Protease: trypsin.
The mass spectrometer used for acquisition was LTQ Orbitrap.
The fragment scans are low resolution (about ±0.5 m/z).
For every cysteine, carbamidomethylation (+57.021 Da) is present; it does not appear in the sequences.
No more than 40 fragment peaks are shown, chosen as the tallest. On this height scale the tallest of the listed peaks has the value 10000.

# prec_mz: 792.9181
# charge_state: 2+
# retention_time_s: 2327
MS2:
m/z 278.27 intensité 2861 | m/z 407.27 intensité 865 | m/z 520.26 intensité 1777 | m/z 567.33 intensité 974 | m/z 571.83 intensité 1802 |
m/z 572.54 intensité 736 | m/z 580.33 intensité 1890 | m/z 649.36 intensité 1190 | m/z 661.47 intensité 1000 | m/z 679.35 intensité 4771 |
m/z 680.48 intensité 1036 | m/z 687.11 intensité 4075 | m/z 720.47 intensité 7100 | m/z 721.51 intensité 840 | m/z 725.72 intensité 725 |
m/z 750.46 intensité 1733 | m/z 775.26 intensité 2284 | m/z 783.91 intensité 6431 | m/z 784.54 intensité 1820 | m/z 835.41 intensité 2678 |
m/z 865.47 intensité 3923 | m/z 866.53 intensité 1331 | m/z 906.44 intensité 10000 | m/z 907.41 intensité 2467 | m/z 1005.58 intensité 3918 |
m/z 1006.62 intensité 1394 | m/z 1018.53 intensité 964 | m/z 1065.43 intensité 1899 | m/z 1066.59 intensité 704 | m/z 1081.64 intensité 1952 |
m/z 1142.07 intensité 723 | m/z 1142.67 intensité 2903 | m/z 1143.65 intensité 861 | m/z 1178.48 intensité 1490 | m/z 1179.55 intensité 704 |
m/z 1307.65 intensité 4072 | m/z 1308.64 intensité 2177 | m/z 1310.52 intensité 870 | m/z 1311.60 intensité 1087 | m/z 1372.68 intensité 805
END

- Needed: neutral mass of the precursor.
  The value is 1583.822 Da, the product of (m/z − 1.00728) and 2.

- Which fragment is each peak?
  278.27 y2; 407.27 y3; 520.26 y4; 649.36 y5; 720.47 y6; 835.41 y7; 906.44 y8; 1005.58 y9; 1142.67 y10; 571.83 y10(2+); 1372.68 y12; 687.11 y12(2+); 580.33 b5; 679.35 b6; 750.46 b7; 865.47 b8; 1065.43 b10; 1178.48 b11; 1307.65 b12; 661.47 b6-18; 783.91 precursor-18(2+); 680.48 b6+i; 721.51 y6+i; 866.53 b8+i; 907.41 y8+i; 1006.62 y9+i; 1066.59 b10+i; 1143.65 y10+i; 1179.55 b11+i; 1308.64 b12+i

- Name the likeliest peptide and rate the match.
  VLTEHVADAELEPR[Label:13C(6)]
Posterior probability: 0.99
Not ruled out: none close

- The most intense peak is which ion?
  m/z 906.44 is labelled y8, which refers to the last 8 residues (ADAELEPR), charge 1+.

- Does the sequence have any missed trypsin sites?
  None.

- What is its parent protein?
  5-hydroxymethyl-dUMP N-hydrolase (Dnph1, Q80VJ3), residues 41 to 54.